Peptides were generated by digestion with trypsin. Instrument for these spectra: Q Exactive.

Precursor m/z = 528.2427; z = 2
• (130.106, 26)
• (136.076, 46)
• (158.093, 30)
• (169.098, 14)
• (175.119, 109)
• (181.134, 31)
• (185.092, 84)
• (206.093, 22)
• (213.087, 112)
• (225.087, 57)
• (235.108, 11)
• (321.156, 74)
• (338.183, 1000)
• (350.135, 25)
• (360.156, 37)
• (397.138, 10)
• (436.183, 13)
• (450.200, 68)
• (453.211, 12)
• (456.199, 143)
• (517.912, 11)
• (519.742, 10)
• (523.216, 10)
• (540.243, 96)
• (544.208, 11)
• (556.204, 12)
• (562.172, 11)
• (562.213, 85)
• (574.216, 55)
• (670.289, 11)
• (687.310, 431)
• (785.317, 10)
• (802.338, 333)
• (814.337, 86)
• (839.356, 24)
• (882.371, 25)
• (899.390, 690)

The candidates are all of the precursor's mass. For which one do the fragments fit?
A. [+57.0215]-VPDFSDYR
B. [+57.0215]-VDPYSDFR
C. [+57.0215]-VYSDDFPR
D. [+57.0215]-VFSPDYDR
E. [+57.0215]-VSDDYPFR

[+57.0215]-VPDFSDYR, choice A. Compare the matched b and y ions: 8 for A, 4 for B, 3 for C, 4 for D and 3 for E.

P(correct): 0.90
Peak identities: 338.183 = y2, 899.390 = y7, 687.310 = y5, 802.338 = y6, 213.087 = internal PD, 175.119 = y1, 540.243 = y4, 562.213 = internal PDFSD, 185.092 = internal PD-CO, 321.156 = y2-NH3, 450.200 = y7++, 136.076 = imm(Y), 360.156 = internal PDF, 158.093 = y1-NH3, 882.371 = y7-NH3, 350.135 = internal DFS, 436.183 = y3-NH3, 453.211 = y3, 235.108 = internal FS, 670.289 = y5-NH3, 785.317 = y6-NH3, 523.216 = y4-NH3